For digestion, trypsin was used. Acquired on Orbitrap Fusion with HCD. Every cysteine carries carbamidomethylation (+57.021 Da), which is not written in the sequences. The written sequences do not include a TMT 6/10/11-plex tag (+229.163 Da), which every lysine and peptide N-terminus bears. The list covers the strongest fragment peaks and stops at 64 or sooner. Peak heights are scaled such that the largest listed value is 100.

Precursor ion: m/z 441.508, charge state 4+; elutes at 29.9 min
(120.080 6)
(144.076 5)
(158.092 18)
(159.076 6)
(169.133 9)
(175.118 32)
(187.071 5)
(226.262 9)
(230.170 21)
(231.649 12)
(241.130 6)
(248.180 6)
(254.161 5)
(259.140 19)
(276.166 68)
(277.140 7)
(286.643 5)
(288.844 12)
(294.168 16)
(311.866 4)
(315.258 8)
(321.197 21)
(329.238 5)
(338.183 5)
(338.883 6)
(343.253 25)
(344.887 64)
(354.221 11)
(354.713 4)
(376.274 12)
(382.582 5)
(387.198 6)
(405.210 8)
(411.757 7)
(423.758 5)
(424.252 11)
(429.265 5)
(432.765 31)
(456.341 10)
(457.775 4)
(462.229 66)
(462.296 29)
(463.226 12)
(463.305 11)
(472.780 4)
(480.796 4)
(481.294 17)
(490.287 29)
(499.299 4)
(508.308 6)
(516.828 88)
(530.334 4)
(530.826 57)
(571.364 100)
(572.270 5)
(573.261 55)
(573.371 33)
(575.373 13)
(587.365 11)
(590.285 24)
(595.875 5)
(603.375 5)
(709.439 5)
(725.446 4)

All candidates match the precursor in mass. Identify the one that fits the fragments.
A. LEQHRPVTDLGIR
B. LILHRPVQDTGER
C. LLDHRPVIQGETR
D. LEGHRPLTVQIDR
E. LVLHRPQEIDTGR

C fits best.

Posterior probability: 0.99
Labelled peaks:
m/z 158.092: y1-NH3
m/z 159.076: GE-CO internal
m/z 175.118: y1
m/z 187.071: GE internal
m/z 230.170: cleaved tag
m/z 254.161: RP internal
m/z 259.140: y2-NH3
m/z 276.166: y2
m/z 286.643: y5-H2O 2+
m/z 288.844: b5 3+
m/z 294.168: HR internal
m/z 315.258: a1
m/z 321.197: b6 3+
m/z 343.253: b1
m/z 354.221: b7 3+
m/z 354.713: b4 2+
m/z 387.198: y3-H2O
m/z 405.210: y3
m/z 423.758: b5-H2O 2+
m/z 424.252: b5-NH3 2+
m/z 432.765: b5 2+
m/z 456.341: b2
m/z 462.229: y4
m/z 472.780: b6-NH3 2+
m/z 481.294: b6 2+
m/z 490.287: HRPV internal
m/z 530.826: b7 2+
m/z 571.364: b3
m/z 572.270: y5-H2O
m/z 573.261: y5-NH3
m/z 587.365: b8 2+
m/z 590.285: y5